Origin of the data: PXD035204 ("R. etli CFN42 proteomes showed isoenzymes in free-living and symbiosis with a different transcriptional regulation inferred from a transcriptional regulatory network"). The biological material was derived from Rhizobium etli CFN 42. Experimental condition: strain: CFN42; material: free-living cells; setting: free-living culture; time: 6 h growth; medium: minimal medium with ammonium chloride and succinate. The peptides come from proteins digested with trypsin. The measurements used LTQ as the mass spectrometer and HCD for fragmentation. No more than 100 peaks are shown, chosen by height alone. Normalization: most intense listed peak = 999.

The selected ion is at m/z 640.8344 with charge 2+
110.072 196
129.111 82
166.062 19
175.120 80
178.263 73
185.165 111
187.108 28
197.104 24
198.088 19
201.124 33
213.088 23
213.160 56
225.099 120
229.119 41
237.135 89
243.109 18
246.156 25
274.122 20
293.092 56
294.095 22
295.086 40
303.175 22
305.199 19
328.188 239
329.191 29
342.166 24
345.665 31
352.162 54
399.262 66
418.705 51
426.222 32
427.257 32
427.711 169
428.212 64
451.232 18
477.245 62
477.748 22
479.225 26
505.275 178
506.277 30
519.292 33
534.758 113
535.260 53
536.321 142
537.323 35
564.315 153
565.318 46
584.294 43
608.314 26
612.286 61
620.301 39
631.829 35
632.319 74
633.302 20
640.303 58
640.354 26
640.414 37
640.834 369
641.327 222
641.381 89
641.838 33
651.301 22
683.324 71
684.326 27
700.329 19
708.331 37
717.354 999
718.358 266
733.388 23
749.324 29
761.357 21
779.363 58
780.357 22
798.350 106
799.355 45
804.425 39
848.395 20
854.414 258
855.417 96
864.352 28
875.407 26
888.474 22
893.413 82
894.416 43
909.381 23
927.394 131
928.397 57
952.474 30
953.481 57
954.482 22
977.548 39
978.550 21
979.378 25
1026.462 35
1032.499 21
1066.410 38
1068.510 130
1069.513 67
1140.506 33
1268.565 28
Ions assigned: y1 at 175.120 | y5 at 505.275 | y6 at 620.301 | y7 at 717.354 | y8 at 854.414 | y8^2+ at 427.711 | y9 at 953.481 | y9^2+ at 477.245 | y10 at 1068.510 | y10^2+ at 534.758 | y11^2+ at 584.294 | b2 at 213.160 | b3 at 328.188 | b4 at 427.257 | b5 at 564.315 | y3-H2O at 329.191 | y7-NH3 at 700.329 | y8-H2O^2+ at 418.705 | a2 at 185.165 | a4 at 399.262 | a5 at 536.321 | p-H2O^2+ at 631.829 | p-NH3^2+ at 632.319 | p^2+ at 640.834 | PD internal at 213.088 | VH internal at 237.135 | DVH internal at 352.162 | VDVH internal at 451.232 | H immonium at 110.072 | y8^2+ isotope at 428.212 | y9^2+ isotope at 477.748 | y5 isotope at 506.277 | y10^2+ isotope at 535.260 | a5 isotope at 537.323 | b5 isotope at 565.318 | y7 isotope at 718.358 | y8 isotope at 855.417 | y9 isotope at 954.482 | y10 isotope at 1069.513
Proposed sequence: LVDVHPDGTATR
Chance of being right: 99%
Elemental formula: C54H89N17O19 | Cleavages seen: 8 of 11 | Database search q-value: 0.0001 | Precursor neutral mass: 1279.654 Da